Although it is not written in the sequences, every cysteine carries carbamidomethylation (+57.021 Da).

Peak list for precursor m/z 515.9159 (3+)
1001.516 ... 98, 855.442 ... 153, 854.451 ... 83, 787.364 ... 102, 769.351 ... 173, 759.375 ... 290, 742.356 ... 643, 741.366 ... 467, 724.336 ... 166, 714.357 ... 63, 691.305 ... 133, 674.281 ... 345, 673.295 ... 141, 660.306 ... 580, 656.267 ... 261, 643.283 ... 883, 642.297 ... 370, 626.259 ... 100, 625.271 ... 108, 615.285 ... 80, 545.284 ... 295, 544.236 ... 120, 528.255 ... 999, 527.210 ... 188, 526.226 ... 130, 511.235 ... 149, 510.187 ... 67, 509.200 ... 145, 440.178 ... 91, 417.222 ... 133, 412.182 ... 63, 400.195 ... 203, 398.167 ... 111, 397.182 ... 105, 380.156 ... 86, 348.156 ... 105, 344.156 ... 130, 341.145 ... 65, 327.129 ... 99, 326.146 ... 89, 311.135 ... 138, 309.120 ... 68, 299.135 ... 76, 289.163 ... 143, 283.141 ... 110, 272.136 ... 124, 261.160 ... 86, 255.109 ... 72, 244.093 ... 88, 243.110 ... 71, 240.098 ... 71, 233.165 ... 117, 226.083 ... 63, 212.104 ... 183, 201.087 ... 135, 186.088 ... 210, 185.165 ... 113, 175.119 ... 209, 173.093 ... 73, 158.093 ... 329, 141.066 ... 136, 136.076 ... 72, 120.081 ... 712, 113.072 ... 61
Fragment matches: no assignments
Best match: unknown
Observed mass: 1544.726 Da

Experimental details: Sample origin: Sordaria macrospora. Sample details: material: mycelium; medium: Sordaria Westergaard's medium with 50 nM biotin and 40 mg/L arginine; time: 4 days growth; treatment: biotin boost 10 µM, 30 min; extract: biotin affinity purification (Strep-Tactin). Cleavage enzyme: trypsin. Acquisition was done on Q Exactive HF. Multiply charged fragments may be listed at their singly charged m/z, since the data were charge-deconvoluted.